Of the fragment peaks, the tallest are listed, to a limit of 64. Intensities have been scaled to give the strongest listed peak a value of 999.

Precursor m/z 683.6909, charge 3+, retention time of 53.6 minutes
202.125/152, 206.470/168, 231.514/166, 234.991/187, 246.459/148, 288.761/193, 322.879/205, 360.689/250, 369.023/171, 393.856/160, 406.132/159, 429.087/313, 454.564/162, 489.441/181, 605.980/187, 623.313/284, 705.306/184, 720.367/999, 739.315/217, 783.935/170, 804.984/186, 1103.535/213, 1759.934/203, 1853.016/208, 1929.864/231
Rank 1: DIDTM[+15.9949]ILDGLIIPGGYGAAK
Est. probability: 60%
Other contenders: something else (confidence 40%)
Measured neutral mass: 2048.051 Da
Peak identities: y8++ at 360.689; y7+ at 623.313; b6+ at 705.306; y8+ at 720.367; b10+ at 1103.535

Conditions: The sample analysed here came from Chlorobaculum tepidum TLS. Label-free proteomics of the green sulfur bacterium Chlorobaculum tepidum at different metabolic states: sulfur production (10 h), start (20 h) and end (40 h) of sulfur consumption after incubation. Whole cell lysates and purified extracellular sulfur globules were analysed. The peptides result from digestion with trypsin. The fragments were produced by HCD.